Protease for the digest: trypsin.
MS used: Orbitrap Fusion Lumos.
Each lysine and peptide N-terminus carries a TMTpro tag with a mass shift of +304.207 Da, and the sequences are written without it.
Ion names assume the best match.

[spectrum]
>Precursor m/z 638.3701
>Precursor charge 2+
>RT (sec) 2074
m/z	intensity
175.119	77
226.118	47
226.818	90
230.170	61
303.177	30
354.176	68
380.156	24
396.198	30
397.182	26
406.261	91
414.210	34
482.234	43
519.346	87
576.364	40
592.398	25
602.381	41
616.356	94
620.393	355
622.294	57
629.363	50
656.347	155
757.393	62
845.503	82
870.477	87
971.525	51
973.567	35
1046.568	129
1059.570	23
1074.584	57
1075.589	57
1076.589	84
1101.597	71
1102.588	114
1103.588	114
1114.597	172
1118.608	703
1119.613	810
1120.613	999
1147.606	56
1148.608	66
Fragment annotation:
mz,ion
175.119,y1
303.177,y2
656.347,y5
757.393,y6
870.477,y7
406.261,b1
519.346,b2
620.393,b3
845.503,b5
973.567,b6
414.210,y3-NH3
602.381,b3-H2O
592.398,a3
629.363,precursor-H2O^2
354.176,PQQ internal
482.234,PQQQ internal
First choice: TLTPQQQR - 99%
Monoisotopic mass: 1274.7267 Da | Mass error: -0.9 ppm | Intensity explained: 25% | Bond coverage: 6 of 7 | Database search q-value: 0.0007 | Measured neutral mass: 1274.726 Da | Residues whose order the peaks leave open: P4-Q5